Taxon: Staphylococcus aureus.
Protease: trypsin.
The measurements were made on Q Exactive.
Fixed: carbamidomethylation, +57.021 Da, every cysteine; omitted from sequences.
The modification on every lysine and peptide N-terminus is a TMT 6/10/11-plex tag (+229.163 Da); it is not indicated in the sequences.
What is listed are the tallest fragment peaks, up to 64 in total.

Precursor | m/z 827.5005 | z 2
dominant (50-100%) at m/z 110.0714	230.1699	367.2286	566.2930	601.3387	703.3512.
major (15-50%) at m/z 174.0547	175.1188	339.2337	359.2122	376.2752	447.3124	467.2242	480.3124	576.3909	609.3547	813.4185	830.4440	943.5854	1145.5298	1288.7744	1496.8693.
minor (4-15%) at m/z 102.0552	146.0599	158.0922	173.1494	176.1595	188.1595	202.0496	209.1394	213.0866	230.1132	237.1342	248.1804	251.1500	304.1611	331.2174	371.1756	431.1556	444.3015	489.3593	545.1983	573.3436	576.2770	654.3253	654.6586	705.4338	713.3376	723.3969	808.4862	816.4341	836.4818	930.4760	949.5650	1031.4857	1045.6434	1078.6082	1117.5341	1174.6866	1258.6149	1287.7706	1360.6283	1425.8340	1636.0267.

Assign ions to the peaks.
376.28 y_1 +K
489.36 y_2 +I
576.39 y_3 +S
705.43 y_4 +E
1045.64 y_8
1174.69 y_9 +E
1287.77 y_10 +L
367.23 b_1 +H
480.31 b_2 +L
609.35 b_3 +E
723.40 b_5 +GG
836.48 b_6 +I
949.57 b_7 +I
1078.61 b_8 +E
339.23 a_1
808.49 a_6
102.06 E immonium
110.07 H immonium
230.17 tag ion

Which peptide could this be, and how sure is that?
HLEGGIIESIK (99%)

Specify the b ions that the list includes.
b1, b2, b3, b5, b6, b7 and b8.

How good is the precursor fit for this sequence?
Calculation gives m/z 827.5006, hence an error of -0.2 ppm.

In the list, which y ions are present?
y1, y2, y3, y4, y8, y9 and y10.